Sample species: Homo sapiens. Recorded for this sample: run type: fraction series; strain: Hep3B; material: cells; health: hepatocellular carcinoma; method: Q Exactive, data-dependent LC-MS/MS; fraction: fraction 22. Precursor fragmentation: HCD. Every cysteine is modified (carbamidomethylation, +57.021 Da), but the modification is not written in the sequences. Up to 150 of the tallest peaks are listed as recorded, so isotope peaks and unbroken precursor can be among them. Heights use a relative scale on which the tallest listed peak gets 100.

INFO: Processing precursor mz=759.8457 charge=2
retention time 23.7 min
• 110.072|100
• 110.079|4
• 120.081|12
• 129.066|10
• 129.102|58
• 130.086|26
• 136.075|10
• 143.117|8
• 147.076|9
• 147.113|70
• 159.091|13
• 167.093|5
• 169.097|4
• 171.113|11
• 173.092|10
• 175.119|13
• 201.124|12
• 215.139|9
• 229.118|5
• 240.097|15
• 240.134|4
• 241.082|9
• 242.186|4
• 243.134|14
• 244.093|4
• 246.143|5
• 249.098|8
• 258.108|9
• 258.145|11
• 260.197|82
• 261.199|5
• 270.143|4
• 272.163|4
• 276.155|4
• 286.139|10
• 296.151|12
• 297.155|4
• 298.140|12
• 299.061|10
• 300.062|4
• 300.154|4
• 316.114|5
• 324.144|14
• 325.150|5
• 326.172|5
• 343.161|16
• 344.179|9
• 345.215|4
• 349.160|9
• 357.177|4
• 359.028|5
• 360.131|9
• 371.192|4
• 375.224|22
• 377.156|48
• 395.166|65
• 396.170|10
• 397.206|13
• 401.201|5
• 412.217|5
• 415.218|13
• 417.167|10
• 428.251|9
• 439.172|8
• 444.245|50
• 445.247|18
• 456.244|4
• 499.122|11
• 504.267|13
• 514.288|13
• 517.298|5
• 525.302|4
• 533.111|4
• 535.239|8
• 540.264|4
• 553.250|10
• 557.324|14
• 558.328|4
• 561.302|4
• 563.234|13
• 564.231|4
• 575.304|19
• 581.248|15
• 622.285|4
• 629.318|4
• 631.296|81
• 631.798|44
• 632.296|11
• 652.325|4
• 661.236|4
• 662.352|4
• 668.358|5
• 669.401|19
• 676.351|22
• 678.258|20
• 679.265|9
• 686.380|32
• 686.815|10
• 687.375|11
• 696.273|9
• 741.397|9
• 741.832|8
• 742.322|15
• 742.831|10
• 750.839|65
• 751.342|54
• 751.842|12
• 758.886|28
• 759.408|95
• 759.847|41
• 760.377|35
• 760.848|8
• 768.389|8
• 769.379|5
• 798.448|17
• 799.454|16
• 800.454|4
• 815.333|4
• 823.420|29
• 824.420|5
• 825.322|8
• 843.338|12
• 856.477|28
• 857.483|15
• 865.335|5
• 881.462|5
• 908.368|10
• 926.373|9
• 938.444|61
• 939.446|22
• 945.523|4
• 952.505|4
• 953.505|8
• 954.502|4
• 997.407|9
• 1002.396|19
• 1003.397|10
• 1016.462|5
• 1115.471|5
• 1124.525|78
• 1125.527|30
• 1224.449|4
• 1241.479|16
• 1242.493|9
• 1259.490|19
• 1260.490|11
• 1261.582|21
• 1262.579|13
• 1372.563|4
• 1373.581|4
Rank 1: EQHWDFTAEDLK [0.99]
PTMs: none
Chemical formula: C68H95N17O23
Theoretical neutral mass: 1517.6787 Da
Taxon: Homo sapiens
Matched peaks: [(147.113, "y1"), (260.197, "y2"), (375.224, "y3"), (504.267, "y4"), (575.304, "y5"), (676.351, "y6"), (823.420, "y7"), (412.217, "y7++"), (938.444, "y8"), (1124.525, "y9"), (1261.582, "y10"), (631.296, "y10++"), (258.108, "b2"), (395.166, "b3"), (581.248, "b4"), (696.273, "b5"), (843.338, "b6"), (1259.490, "b10"), (129.102, "y1-H2O"), (130.086, "y1-NH3"), (242.186, "y2-H2O"), (622.285, "y10-H2O++"), (686.815, "y11-NH3++"), (240.097, "b2-H2O"), (241.082, "b2-NH3"), (377.156, "b3-H2O"), (563.234, "b4-H2O"), (678.258, "b5-H2O"), (926.373, "b7-H2O"), (997.407, "b8-H2O"), (1241.479, "b10-H2O"), (553.250, "a4"), (750.839, "precursor-H2O++"), (759.847, "precursor++"), (173.092, "internal TA"), (201.124, "internal DL-CO"), (229.118, "internal DL"), (296.151, "internal HW-CO"), (316.114, "internal AED"), (324.144, "internal HW"), (439.172, "internal HWD"), (110.072, "H immonium"), (120.081, "F immonium"), (159.091, "W immonium"), (261.199, "y2 isotope"), (297.155, "internal HW-CO isotope"), (325.150, "internal HW isotope"), (396.170, "b3 isotope"), (631.798, "y10++ isotope"), (632.296, "y10++ 2nd isotope"), (679.265, "b5-H2O isotope"), (751.342, "precursor-H2O++ isotope"), (751.842, "precursor-H2O++ 2nd isotope"), (824.420, "y7 isotope"), (939.446, "y8 isotope"), (1125.527, "y9 isotope"), (1242.493, "b10-H2O isotope"), (1260.490, "b10 isotope"), (1262.579, "y10 isotope")]